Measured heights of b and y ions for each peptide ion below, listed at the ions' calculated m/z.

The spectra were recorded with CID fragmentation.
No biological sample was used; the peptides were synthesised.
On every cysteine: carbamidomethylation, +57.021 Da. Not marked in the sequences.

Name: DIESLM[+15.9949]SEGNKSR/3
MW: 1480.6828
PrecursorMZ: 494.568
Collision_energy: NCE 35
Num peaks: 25
175.119 1 y1
195.627 1 y3++
229.118 7 b2
252.648 1 y4++
262.151 1 y2
281.159 1 y5++
345.680 1 y6++
358.161 2 b3
389.196 1 y7++
390.246 1 y3
445.193 1 b4
462.714 3 y8++
519.256 3 y9++
558.277 1 b5
561.310 1 y5
562.772 11 y10++
627.293 100 y11++
683.835 1 y12++
705.312 1 b6
777.385 1 y7
792.344 1 b7
921.387 1 b8
924.420 1 y8
1092.451 1 b10
1124.536 1 y10

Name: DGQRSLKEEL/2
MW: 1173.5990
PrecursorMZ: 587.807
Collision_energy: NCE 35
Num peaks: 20
173.056 1 b2
261.145 1 y2
316.187 1 y5++
329.169 1 b6++
390.187 2 y3
393.217 2 b7++
457.215 8 b4
457.738 22 b8++
501.783 1 y8++
518.282 6 y4
522.259 36 b9++
530.293 100 y9++
544.247 4 b5
631.366 1 y5
657.331 20 b6
718.398 1 y6
785.426 23 b7
874.499 2 y7
914.469 8 b8
1043.512 1 b9

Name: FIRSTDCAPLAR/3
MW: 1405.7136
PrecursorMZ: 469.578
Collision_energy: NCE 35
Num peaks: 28
175.119 4 y1
180.124 2 y3++
209.134 1 b3++
228.650 30 y4++
246.156 4 y2
261.160 4 b2
264.169 5 y5++
303.174 1 b5++
344.184 9 y6++
359.240 9 y3
360.687 13 b6++
417.261 8 b3
440.703 16 b7++
452.221 35 y8++
456.293 100 y4
476.221 3 b8++
495.737 1 y9++
524.748 5 b9++
527.330 17 y5
573.788 13 y10++
581.290 5 b10++
605.341 4 b5
616.808 5 b11++
687.361 4 y6
720.367 9 b6
802.388 4 y7
880.398 4 b7
951.435 12 b8

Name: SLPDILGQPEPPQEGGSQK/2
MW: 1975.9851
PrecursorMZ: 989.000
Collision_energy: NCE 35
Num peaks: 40
298.176 1 b3
362.203 1 y3
413.203 1 b4
419.225 1 y4
464.230 1 y9++
476.246 4 y5
526.287 3 b5
577.278 1 y11++
605.289 3 y6
639.371 6 b6
641.307 1 y12++
669.818 1 y13++
696.393 3 b7
726.360 1 y14++
733.348 1 y7
782.902 4 y15++
824.451 27 b8
830.400 2 y8
840.415 1 y16++
888.942 79 y17++
921.504 1 b9
927.453 58 y9
945.484 1 y18++
1050.547 25 b10
1056.496 2 y10
1147.599 1 b11
1153.548 100 y11
1244.652 1 b12
1281.607 4 y12
1338.628 29 y13
1372.711 3 b13
1451.713 8 y14
1501.753 3 b14
1558.775 1 b15
1564.797 1 y15
1615.796 1 b16
1679.823 1 y16
1702.828 1 b17
1776.876 1 y17
1830.887 1 b18